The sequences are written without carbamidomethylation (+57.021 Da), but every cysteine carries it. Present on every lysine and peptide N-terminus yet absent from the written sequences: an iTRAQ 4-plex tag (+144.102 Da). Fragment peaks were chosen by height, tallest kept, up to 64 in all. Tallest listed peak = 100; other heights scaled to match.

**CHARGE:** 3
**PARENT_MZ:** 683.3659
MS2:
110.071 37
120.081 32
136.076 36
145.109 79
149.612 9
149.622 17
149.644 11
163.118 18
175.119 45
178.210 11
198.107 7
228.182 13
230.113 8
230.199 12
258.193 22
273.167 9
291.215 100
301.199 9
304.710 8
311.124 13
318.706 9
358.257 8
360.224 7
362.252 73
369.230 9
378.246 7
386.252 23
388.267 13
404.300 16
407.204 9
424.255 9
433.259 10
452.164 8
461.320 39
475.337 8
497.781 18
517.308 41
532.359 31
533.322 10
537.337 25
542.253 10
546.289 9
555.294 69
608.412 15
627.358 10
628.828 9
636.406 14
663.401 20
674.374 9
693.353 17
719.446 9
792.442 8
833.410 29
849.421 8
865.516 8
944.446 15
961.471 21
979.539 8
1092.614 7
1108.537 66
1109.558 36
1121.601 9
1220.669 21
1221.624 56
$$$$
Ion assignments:
  291.215 y1
  145.109 cleaved tag
  362.252 y2
  555.294 b8++
  461.320 y3
  110.071 imm H
  120.081 imm F
  532.359 y4
  537.337 b3
  663.401 y5
  497.781 b7++
  693.353 b10++
  608.412 a4
  636.406 b4
  433.259 b6++
  719.446 b5-H2O
  318.706 b4++
  628.828 b9++
  546.289 b8-H2O++
  369.230 b5++
  424.255 b6-H2O++
  792.442 y6
  865.516 b6
  230.113 int. TQ
  360.224 b5-H2O++
Peptide: RVHVTQEDFEMAVAK
Assignment confidence: near certain, 99%
Modifications: only the fixed ones
Formula: C84[13C]6H146N24[15N]2O26S
Mass error: -0.3 ppm
Cleavages seen: 12 of 14
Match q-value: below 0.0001
Species: Mus musculus

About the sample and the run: The sample was prepared from Mus musculus. The sample: material: sperm; itraq mix: Cmtm4 knockout and wild type. Digestion was done with trypsin. Instrument = Q Exactive.